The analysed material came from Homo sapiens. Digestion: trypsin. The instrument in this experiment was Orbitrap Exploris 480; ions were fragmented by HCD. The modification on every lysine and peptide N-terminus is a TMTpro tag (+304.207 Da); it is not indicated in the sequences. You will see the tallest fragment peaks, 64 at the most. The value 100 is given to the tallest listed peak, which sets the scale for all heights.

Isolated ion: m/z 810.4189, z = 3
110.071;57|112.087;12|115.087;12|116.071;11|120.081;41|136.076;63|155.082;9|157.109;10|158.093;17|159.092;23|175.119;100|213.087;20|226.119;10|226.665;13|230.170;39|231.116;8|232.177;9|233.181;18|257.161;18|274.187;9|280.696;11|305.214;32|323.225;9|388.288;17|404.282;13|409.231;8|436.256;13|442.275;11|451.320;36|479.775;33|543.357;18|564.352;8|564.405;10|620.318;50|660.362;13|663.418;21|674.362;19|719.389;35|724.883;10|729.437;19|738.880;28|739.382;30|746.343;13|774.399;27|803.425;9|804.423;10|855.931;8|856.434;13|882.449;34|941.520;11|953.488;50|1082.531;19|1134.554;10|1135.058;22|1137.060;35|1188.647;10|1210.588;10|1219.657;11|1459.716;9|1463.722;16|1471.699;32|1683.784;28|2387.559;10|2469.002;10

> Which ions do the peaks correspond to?
175.12: y1 +R; 274.19: y2 +V; 620.32: y6; 719.39: y7 +V; 882.45: y8 +Y; 953.49: y9 +A; 1082.53: y10 +E; 1210.59: y11 +Q; 1471.70: y13 +FN; 1683.78: y15 +PD; 404.28: b1 +V; 280.70: b2++ +R; 479.78: b5++ +WPD; 1219.66: b7 +FN; 674.36: b8++ +Q; 738.88: b9++ +E; 774.40: b10++ +A; 855.93: b11++ +Y; 157.11: y1-H2O; 158.09: y1-NH3; 257.16: y2-NH3; 543.36: b2-NH3; 729.44: b3-NH3; 941.52: b5-NH3; 1459.72: b9-NH3; 213.09: PD internal; 231.12: MV internal; 112.09: imm R-NH3; 120.08: imm F; 136.08: imm Y; 159.09: imm W; 305.21: intact tag; 739.38: b9++ isotope; 856.43: b11++ isotope

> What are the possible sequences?
1. VRWPDFNQEAYVGGTMVR (confidence 99%)